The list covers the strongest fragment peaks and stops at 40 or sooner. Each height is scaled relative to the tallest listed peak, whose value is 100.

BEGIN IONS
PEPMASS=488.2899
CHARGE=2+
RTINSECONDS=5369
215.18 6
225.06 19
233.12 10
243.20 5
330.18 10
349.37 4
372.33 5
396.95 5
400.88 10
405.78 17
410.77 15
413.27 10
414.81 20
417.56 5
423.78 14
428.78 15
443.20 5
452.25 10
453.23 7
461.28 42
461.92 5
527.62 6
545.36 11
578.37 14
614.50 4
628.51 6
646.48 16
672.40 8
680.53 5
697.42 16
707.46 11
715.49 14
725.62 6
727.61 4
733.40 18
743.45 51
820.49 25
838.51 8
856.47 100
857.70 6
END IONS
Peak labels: 233.12 [y2 +IT] | 545.36 [y5 +KLA] | 646.48 [y6 +T] | 733.40 [y7 +S] | 423.78 [y8++ +L] | 243.20 [b2 +[+42.0106]-SL] | 330.18 [b3 +S] | 672.40 [b6 +TKL] | 743.45 [b7 +A] | 372.33 [b7++] | 856.47 [b8 +I] | 428.78 [b8++] | 628.51 [y6-H2O] | 225.06 [b2-H2O] | 413.27 [b4-H2O] | 838.51 [b8-H2O] | 715.49 [y7-H2O or a7]
Peptide: [+42.0106]-SLSTKLAIT
How sure: 0.99
Monoisotopic mass: 974.5648 Da
Precursor mass error: +0.4 ppm
Explained intensity: 56%
Taxon: Schizosaccharomyces pombe

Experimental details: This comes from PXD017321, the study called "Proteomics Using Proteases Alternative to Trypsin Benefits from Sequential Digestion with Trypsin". Sample species: Schizosaccharomyces pombe OY26. Conditions of this sample: strain: oy26; material: whole cell lysate; extract: in-gel digest with AspN. The sample was digested using Asp-N. Precursors were fragmented using CID; instrument: LTQ Orbitrap Elite. Low-resolution MS/MS; allow 0.5 m/z on fragment masses.